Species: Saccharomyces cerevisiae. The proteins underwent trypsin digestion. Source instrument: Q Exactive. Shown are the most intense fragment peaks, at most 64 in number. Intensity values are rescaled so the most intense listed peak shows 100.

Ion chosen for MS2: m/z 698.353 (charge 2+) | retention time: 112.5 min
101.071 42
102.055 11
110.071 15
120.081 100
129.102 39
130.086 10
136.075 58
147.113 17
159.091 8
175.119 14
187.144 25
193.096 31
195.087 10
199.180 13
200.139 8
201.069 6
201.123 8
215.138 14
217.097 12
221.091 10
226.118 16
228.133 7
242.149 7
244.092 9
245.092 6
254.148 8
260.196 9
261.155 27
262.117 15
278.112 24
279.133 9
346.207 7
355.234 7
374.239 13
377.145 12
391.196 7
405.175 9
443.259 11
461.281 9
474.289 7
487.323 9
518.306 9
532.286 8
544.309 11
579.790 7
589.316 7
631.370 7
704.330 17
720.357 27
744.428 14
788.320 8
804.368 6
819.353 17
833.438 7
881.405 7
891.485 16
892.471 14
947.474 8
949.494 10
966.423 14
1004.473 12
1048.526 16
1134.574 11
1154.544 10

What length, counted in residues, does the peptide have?
Number of residues: 11.

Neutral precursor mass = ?
1394.691 Da. Working: subtract the proton mass 1.00728 from the m/z, then multiply by 2.

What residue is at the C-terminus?
K = lysine.

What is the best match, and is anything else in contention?
FNDQFEQLINK - 0.90

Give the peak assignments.
101.071 imm(Q), 102.055 imm(E), 120.081 imm(F), 129.102 y1-H2O, 130.086 y1-NH3, 147.113 y1, 245.092 b2-NH3, 261.155 y2, 262.117 b2, 355.234 internal-QLI, 374.239 y3, 377.145 b3, 405.175 internal-QFE, 487.323 y4, 744.428 y6, 891.485 y7, 1134.574 y9

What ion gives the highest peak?
It is imm(F) at m/z 120.081: the immonium ion of phenylalanine.

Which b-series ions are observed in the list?
b2 and b3.

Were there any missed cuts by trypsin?
The peptide contains none.

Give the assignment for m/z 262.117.
m/z 262.117 is assigned as b2, that is, the first 2 residues (FN), charge 1+.